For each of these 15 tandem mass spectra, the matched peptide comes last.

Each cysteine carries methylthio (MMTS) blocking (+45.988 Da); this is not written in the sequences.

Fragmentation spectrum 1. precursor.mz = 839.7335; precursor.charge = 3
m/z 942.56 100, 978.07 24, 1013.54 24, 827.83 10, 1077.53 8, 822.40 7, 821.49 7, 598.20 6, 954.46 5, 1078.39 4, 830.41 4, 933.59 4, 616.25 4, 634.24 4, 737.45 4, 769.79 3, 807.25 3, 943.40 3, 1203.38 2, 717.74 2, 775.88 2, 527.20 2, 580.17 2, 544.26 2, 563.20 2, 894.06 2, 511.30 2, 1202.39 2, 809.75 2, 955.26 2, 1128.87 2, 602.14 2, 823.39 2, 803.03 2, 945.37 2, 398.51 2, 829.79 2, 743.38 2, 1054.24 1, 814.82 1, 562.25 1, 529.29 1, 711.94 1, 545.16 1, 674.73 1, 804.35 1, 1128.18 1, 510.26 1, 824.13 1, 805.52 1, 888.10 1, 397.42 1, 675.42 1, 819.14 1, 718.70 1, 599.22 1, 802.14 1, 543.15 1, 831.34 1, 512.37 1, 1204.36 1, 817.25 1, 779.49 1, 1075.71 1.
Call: SSSTEAAPPSEPTKSDDSPVDAITK
Match probability: 0.90
Protein: Uncharacterized protein (BEMITA_LOCUS12955, A0A9P0CAD7)
Peaks accounted for: b7-H2O 616.25, b7 634.24, y14 2+ 737.45, y8 830.41, y8 isotope 831.34, y18-H2O 2+ 933.59, y18 2+ 942.56, y19 2+ 978.07, y20 2+ 1013.54

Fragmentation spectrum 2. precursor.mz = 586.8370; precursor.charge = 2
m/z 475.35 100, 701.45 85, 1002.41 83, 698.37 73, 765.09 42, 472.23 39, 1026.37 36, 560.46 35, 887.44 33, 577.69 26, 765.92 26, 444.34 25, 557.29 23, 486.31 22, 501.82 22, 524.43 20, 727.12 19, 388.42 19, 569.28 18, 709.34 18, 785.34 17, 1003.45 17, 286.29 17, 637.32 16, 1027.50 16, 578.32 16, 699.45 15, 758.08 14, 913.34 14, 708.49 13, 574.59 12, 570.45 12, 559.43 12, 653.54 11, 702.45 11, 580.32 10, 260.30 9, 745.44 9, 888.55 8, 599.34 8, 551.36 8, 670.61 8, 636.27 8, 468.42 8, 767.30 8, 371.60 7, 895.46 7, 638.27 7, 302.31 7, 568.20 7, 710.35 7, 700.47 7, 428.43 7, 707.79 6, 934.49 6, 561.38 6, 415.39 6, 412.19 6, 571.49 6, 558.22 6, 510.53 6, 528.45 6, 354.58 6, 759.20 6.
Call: AVDWIISQLK
Match probability: 0.99
Protein: ATP-dependent 6-phosphofructokinase (BEMITA_LOCUS9588, A0A9P0AG86)
Peaks accounted for: y2 260.30, b3 286.29, y3 388.42, y7 2+ or a4 444.34, b4 472.23, y4 475.35, y8 2+ 501.82, y9 2+ 551.36, p-H2O 2+ 577.69, b6 698.37, b6 isotope 699.45, y6 701.45, y6 isotope 702.45, b7-H2O 767.30, b7 785.34, y7 887.44, y7 isotope 888.55, b8-H2O 895.46, b8 913.34, y8 1002.41, y8 isotope 1003.45, b9 1026.37, b9 isotope 1027.50

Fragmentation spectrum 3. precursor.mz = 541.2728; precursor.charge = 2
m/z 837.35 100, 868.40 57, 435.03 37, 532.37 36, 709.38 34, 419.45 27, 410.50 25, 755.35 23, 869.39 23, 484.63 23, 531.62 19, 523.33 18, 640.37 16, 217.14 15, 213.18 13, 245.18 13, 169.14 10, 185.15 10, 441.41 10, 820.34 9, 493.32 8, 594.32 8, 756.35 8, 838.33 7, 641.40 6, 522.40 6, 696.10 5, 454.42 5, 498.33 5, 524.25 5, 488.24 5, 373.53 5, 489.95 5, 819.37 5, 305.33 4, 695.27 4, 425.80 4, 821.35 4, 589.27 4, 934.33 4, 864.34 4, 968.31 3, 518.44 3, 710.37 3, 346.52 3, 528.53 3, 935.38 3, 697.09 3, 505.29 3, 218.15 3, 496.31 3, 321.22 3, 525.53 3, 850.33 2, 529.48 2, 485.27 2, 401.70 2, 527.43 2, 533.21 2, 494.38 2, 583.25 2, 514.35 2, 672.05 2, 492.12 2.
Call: LMQDTFQAK
Match probability: 0.99
Peaks accounted for: a2 217.14, y2 218.15, b2 245.18, y7 2+ 419.45, y8 2+ 484.63, b4 488.24, y4 493.32, y4 isotope 494.38, p-H2O 2+ 532.37, b5 589.27, y5 594.32, y6 709.38, y6 isotope 710.37, y7-H2O 819.37, y7-NH3 820.34, y7-NH3 isotope 821.35, y7 837.35, y7 isotope 838.33, b7 864.34

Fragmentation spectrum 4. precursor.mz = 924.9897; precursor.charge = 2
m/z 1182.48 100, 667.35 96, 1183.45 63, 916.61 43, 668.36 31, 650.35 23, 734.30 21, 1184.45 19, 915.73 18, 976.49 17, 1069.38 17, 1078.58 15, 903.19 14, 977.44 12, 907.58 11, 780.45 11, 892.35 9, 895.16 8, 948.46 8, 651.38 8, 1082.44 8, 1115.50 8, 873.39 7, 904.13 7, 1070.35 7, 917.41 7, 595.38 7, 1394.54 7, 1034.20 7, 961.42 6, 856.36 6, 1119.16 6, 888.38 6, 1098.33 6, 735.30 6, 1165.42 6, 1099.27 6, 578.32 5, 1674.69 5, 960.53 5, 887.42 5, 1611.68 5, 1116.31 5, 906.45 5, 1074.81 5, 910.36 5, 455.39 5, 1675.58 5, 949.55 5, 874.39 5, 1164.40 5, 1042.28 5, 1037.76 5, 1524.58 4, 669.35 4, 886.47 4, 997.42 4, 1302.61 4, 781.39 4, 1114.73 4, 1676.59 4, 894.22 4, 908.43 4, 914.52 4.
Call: RGLQPDIPVPQTWGER
Match probability: 0.90
Protein: Flightin (BEMITA_LOCUS2896, A0A9P0A3G7)
Peaks accounted for: b6-NH3 650.35, b6-NH3 isotope 651.38, b6 667.35, b6 isotope 668.36, b7 780.45, b7 isotope 781.39, y7-NH3 856.36, y7 873.39, y7 isotope 874.39, p-H2O 2+ 915.73, a9 948.46, b9 976.49, b9 isotope 977.44, y9 1069.38, y9 isotope 1070.35, y10 1182.48, y10 isotope 1183.45, b12 1302.61

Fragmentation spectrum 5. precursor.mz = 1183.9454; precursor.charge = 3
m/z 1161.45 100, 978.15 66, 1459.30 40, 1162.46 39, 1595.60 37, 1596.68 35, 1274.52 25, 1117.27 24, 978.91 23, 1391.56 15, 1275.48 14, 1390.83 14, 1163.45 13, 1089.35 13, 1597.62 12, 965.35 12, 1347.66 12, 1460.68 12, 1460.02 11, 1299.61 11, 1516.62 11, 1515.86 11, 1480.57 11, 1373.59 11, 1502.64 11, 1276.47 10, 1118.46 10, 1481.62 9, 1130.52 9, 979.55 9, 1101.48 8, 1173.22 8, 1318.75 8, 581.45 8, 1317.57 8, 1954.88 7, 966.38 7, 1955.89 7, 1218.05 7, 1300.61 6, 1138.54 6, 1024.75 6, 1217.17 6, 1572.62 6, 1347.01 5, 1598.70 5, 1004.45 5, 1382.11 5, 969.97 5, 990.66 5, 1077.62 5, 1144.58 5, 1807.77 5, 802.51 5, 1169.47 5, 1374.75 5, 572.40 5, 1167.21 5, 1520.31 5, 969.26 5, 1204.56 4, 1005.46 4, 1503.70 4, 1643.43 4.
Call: TFASLIHSFLSIYDPLNQEVLPVYETPDGKR
Match probability: 0.99
Protein: Peptidase C45 hydrolase domain-containing protein (BEMITA_LOCUS4792, A0A9P0A8Y0)
Peaks accounted for: y8 965.35, y8 isotope 966.38, y17 2+ 978.15, b9 1004.45, y29 3+ 1101.48, y19 2+ or b10 1117.27, b20 2+ 1138.54, y10 1161.45, y10 isotope 1162.46, y20 2+ 1173.22, b11 1204.56, y21 2+ 1217.17, y11 1274.52, y11 isotope 1275.48, b12-H2O 1299.61, b12-H2O isotope 1300.61, b12 1317.57, y23 2+ 1347.66, y12 1373.59, y24 2+ 1390.83, y25 2+ 1459.30, b13 or b26-H2O 2+ 1480.57, y13 1502.64, y13 isotope 1503.70, y26 2+ 1515.86, b14 or b28 2+ 1595.60, y17 1954.88, y17 isotope 1955.89

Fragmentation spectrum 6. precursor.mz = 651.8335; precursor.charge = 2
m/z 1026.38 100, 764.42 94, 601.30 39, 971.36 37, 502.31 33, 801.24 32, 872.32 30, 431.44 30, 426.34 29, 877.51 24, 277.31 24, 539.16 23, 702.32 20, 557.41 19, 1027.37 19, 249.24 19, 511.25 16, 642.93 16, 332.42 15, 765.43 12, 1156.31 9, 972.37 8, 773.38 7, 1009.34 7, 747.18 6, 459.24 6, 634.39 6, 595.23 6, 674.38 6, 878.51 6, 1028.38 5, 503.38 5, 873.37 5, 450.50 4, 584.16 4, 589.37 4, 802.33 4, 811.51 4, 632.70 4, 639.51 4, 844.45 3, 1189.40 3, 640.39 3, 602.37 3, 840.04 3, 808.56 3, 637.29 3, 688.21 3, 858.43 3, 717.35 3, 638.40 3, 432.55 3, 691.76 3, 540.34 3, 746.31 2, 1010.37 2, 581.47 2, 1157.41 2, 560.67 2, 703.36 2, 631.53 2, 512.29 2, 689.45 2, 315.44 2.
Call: LYCIYVAVGQK
Match probability: 0.99
Protein: ATP synthase subunit alpha (BEMITA_LOCUS592, A0A9N9ZZH8)
Peaks accounted for: a2 249.24, b2 277.31, y3 332.42, b3 426.34, y4 431.44, y4 isotope 432.55, y5 502.31, y5 isotope 503.38, a4 511.25, b4 539.16, b4 isotope 540.34, y6 601.30, y6 isotope 602.37, p-H2O 2+ 642.93, b5 702.32, b5 isotope 703.36, y7 764.42, y7 isotope 765.43, a6 773.38, b6 801.24, b6 isotope 802.33, a7 844.45, b7 872.32, b7 isotope 873.37, y8 877.51, y8 isotope 878.51, b8 971.36, b8 isotope 972.37, y9 1026.38, y9 isotope 1027.37, b10 1156.31, b10 isotope 1157.41

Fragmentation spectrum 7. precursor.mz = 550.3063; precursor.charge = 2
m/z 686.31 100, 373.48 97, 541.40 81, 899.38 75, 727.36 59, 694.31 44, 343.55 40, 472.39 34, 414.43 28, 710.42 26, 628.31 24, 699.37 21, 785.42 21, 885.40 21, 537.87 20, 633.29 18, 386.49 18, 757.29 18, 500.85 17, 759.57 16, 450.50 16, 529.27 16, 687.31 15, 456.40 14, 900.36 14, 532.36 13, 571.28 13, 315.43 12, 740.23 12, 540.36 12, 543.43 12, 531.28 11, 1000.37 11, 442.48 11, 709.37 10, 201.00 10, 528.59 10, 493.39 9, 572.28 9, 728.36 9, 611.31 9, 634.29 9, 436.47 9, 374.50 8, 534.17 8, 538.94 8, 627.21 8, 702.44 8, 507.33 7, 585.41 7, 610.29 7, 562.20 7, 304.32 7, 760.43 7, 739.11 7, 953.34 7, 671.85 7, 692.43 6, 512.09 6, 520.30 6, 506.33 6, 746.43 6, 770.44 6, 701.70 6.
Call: VTNVDVVPEK
Match probability: 0.90
Protein: Uncharacterized protein (BEMITA_LOCUS5238, A0A9P0A7X3)
Peaks accounted for: b2 201.00, y6 2+ 343.55, y8 2+ 450.50, y4 472.39, y9 2+ 500.85, b5-NH3 512.09, b5 529.27, p-H2O 2+ 541.40, y5 571.28, b6-H2O 610.29, b6-NH3 611.31, b6 628.31, y6 686.31, y6 isotope 687.31, a7 699.37, b7-H2O 709.37, b7-NH3 710.42, b7 727.36, b7 isotope 728.36, y7 785.42, y8 899.38, y8 isotope 900.36, b9 953.34, y9 1000.37

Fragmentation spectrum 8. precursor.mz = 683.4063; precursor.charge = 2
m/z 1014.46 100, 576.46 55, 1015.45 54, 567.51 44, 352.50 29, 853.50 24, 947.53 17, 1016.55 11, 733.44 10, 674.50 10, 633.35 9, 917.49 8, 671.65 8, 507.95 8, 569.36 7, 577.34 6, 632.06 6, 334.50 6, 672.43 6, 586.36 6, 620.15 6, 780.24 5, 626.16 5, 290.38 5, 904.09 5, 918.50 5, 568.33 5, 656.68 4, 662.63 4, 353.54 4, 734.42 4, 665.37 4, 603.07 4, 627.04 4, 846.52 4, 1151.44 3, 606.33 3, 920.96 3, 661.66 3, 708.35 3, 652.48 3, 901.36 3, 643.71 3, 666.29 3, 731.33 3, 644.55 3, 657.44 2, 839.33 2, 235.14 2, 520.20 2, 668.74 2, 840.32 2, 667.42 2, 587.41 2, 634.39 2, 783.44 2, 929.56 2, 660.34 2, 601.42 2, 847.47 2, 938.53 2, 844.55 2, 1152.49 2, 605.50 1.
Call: TLHPAIFGGILAR
Match probability: 0.99
Protein: Bifunctional purine biosynthesis protein ATIC (BEMITA_LOCUS14135, A0A9P0APQ9)
Peaks accounted for: y10 2+ 507.95, b5 520.20, y6-NH3 569.36, y11 2+ 576.46, y6 586.36, y6 isotope 587.41, b6 633.35, b6 isotope 634.39, p-H2O 2+ 674.50, y7 733.44, y7 isotope 734.42, y8 846.52, y8 isotope 847.47, y9 917.49, y9 isotope 918.50, y10 1014.46, y10 isotope 1015.45

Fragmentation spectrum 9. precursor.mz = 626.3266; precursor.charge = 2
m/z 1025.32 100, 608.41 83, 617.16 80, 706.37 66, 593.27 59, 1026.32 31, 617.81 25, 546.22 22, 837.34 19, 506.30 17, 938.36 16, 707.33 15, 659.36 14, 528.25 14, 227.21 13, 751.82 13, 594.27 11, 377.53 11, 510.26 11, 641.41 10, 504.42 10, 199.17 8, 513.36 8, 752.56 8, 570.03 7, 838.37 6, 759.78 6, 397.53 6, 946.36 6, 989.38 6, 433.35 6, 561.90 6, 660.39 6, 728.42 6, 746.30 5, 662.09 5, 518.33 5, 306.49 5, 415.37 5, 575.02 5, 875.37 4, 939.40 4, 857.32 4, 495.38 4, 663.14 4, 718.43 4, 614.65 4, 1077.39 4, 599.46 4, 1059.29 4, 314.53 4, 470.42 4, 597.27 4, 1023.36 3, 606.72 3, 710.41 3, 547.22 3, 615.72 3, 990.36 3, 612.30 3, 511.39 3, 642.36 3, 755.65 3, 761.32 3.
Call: ILSTMLSEAMR
Match probability: 0.99
Protein: Trifunctional enzyme subunit alpha, mitochondrial (BEMITA_LOCUS118, A0AAI8Y632)
Peaks accounted for: a2 199.17, b2 227.21, b4 415.37, y9-H2O 2+ 504.42, y4 506.30, y9 2+ 513.36, a5 518.33, b5-H2O 528.25, b5 546.22, b5 isotope 547.22, y5 593.27, y5 isotope 594.27, p-H2O 2+ 617.16, b6-H2O 641.41, b6-H2O isotope 642.36, b6 659.36, b6 isotope 660.39, y6 706.37, y6 isotope 707.33, a7 718.43, b7-H2O 728.42, b7 746.30, y7 837.34, y7 isotope 838.37, b8-H2O 857.32, b8 875.37, y8 938.36, y8 isotope 939.40, b9 946.36, y9 1025.32, y9 isotope 1026.32, b10 1077.39

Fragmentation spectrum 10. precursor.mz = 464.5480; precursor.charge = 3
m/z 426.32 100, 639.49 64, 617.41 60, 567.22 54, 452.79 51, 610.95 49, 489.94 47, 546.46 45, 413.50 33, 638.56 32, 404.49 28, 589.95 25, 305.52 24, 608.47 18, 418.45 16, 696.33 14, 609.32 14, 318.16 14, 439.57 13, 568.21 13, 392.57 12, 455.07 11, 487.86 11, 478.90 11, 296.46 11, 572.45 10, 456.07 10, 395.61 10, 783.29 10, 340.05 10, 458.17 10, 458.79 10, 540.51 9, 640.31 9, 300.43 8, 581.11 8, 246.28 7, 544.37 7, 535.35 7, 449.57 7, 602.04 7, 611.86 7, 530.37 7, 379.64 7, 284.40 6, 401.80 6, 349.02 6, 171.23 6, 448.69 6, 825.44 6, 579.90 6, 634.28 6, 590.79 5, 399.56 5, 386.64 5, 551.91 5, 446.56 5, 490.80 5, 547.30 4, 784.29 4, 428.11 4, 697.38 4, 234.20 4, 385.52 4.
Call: GTLHAESECIASK
Match probability: 0.99
Protein: Papilin (BEMITA_LOCUS2594, A0A9P0A3D7)
Peaks accounted for: y2 234.20, b6 2+ 305.52, y7 2+ 392.57, b8 2+ 413.50, p-H2O 3+ 458.79, b9-H2O 2+ 478.90, b9 2+ 487.86, b10 2+ 544.37, y5 567.22, y5 isotope 568.21, b11 2+ 579.90, y11-H2O 2+ 608.47, y11 2+ 617.41, y6 or b7 696.33, y7 783.29, y7 isotope 784.29, b8 825.44

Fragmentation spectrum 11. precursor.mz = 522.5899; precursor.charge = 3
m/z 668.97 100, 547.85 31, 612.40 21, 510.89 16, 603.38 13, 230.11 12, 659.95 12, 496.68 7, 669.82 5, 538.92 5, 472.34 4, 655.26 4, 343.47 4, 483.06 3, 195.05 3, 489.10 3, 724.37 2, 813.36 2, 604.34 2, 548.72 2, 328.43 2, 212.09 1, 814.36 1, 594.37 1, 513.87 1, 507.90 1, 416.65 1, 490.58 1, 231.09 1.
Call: TQIEPAIGTPHCPR
Match probability: 0.90
Protein: Chitin-binding type-2 domain-containing protein (BEMITA_LOCUS8947, A0A9P0AEP4)
Peaks accounted for: b2 230.11, b4 472.34, y13 3+ 489.10, y10-H2O 2+ 538.92, y10 2+ 547.85, y11-H2O 2+ 603.38, y11 2+ 612.40, y5 655.26, y12-H2O 2+ 659.95, y12 2+ 668.97, y7 813.36

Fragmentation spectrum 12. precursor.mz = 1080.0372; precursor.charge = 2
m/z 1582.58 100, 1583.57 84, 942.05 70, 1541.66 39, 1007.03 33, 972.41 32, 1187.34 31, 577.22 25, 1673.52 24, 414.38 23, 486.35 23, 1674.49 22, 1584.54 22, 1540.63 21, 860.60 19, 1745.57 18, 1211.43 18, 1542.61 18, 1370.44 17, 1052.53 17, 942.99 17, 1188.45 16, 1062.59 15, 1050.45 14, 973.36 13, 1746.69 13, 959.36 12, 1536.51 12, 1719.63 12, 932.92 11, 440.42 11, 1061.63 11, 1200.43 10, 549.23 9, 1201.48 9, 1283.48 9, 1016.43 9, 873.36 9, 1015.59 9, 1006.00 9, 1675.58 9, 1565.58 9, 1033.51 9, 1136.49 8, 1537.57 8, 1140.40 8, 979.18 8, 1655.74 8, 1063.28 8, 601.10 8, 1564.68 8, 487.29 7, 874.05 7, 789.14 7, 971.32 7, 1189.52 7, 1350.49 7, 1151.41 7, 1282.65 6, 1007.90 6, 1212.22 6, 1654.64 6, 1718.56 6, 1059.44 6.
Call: YLHYPDAVLDYWHPLEK
Match probability: 0.99
Peaks accounted for: y4 486.35, y4 isotope 487.29, a4 549.23, b4 577.22, y9 2+ 601.10, b6 789.14, y14 2+ 873.36, y15 2+ 942.05, b8 959.36, y7 972.41, y7 isotope 973.36, b16 2+ 1007.03, b10 1187.34, b10 isotope 1188.45, y9 1200.43, y9 isotope 1201.48, y10-NH3 1282.65, b11 1350.49, y11 1370.44, b12 1536.51, b12 isotope 1537.57, y13-H2O 1564.68, y13-NH3 1565.58, y13 1582.58, y13 isotope 1583.57, b13-H2O 1655.74, b13 1673.52, b13 isotope 1674.49, y14 1745.57, y14 isotope 1746.69

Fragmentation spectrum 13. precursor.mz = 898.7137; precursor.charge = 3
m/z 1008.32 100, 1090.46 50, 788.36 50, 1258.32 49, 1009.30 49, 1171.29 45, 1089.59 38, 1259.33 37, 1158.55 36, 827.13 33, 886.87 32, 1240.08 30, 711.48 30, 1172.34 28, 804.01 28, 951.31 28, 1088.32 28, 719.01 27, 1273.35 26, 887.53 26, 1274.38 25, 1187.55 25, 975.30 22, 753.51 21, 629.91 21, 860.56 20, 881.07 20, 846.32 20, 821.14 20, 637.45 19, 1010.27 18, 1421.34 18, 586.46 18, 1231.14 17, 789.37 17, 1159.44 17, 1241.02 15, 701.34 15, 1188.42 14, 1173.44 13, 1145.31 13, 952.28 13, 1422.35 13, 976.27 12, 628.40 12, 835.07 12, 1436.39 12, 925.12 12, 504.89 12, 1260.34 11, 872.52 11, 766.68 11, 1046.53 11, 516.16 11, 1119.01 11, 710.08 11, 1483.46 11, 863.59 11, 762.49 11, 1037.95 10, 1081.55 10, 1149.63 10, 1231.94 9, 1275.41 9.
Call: SQYHSQDELGQYSYGYSNEHSSK
Match probability: 0.99
Protein: Cuticle protein 6 (BEMITA_LOCUS13567, A0A9P0CFI4)
Peaks accounted for: y9 2+ 504.89, b4 516.16, y11 2+ 629.91, b11 2+ 637.45, y6 701.34, y12 2+ 711.48, b12 2+ 719.01, b13 2+ 762.49, y7 788.36, y7 isotope 789.37, y14 2+ 804.01, y21 3+ 827.13, b7 846.32, y15 2+ 860.56, b15 2+ 872.52, y16 2+ 925.12, y8 951.31, y8 isotope 952.28, b8 975.30, b8 isotope 976.27, y9 1008.32, y9 isotope 1009.30, y18 2+ 1046.53, b9 1088.32, y19 2+ 1090.46, b19 2+ 1119.01, b10 1145.31, y20 2+ 1158.55, y10 1171.29, y10 isotope 1172.34, b20 2+ 1187.55, b21 2+ or y21-H2O 2+ 1231.14, y21 2+ 1240.08, y11 1258.32, y11 isotope 1259.33, b11 1273.35, y12 1421.34, y12 isotope 1422.35, b12 1436.39

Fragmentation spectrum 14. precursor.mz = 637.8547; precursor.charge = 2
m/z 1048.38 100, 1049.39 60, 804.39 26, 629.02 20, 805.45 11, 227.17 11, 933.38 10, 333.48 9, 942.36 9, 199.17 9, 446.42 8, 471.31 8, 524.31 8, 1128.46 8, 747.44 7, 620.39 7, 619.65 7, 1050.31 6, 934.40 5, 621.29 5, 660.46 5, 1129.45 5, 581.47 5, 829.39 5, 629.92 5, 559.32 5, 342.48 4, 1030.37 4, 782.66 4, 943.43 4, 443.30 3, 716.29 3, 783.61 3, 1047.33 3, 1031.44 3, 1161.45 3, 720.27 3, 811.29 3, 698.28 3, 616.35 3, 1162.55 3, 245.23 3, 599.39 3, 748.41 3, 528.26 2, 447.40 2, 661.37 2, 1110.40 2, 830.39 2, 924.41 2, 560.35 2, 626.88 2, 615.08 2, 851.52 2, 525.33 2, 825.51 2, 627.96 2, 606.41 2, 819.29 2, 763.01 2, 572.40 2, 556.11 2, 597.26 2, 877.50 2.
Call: IIDEGSTLLWK
Match probability: 0.99
Protein: Complex III subunit 9 (BEMITA_LOCUS13012, A0A9P0AKG9)
Peaks accounted for: a2 199.17, b2 227.17, a4 443.30, y3 446.42, y3 isotope 447.40, b4 471.31, b5 528.26, y4 559.32, y4 isotope 560.35, y10 2+ 581.47, b6-H2O 597.26, p-H2O 2+ 629.02, y5 660.46, y5 isotope 661.37, b7-H2O 698.28, b7 716.29, y6 747.44, y6 isotope 748.41, y7 804.39, y7 isotope 805.45, b8-H2O 811.29, b8 829.39, b8 isotope 830.39, b9-H2O 924.41, y8 933.38, y8 isotope 934.40, b9 942.36, b9 isotope 943.43, y9-H2O 1030.37, y9 1048.38, y9 isotope 1049.39, b10 1128.46, b10 isotope 1129.45, y10 1161.45, y10 isotope 1162.55

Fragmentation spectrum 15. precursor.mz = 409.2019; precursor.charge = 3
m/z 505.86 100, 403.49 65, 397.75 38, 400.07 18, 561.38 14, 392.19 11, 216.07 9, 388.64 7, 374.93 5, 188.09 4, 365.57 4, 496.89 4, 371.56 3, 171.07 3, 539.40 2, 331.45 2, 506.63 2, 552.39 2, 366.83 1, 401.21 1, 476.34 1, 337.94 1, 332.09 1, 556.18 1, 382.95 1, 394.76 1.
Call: NTPDHGKDSVR
Match probability: 0.99
Protein: Ig-like domain-containing protein (BEMITA_LOCUS14338, A0A9P0APS0)
Peaks accounted for: a2 188.09, b2 216.07, y7 2+ or a4 400.07, p-H2O 3+ 403.49, y9-H2O 2+ 496.89, y9 2+ 505.86

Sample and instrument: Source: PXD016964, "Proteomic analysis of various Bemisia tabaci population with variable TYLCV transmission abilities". Species of origin: Bemisia tabaci. Recorded for this sample: material: whole adult insects; medium: cotton seedlings. For digestion, trypsin was used. Acquisition instrument: LTQ Orbitrap Velos. MS2 resolution: low (0.5 m/z tolerance).